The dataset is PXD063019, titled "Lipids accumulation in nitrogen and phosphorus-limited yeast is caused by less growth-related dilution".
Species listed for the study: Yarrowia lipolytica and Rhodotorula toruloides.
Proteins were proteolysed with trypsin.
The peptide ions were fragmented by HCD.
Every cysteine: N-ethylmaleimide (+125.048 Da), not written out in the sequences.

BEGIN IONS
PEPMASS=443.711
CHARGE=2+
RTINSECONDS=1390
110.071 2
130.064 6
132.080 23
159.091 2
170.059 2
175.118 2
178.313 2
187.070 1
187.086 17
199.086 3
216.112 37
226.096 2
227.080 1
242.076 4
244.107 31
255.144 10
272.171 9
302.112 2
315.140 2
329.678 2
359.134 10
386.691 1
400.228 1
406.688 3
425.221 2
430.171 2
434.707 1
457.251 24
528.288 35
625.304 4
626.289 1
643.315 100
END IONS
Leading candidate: GWDAGQPR
Est. probability: 99%
Modified residues: none; Molecular formula: C38H55N13O12; Theoretical neutral mass: 885.4093 Da; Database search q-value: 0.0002
Assigned peaks: 175.12 [y1], 272.17 [y2], 400.23 [y3], 457.25 [y4], 528.29 [y5], 643.32 [y6], 244.11 [b2], 359.13 [b3], 430.17 [b4], 255.14 [y2-NH3], 625.30 [y6-H2O], 626.29 [y6-NH3], 406.69 [y7-NH3^2], 226.10 [b2-H2O], 216.11 [a2], 434.71 [parent-H2O^2], 187.07 [internal DA], 302.11 [internal WD], 159.09 [imm W]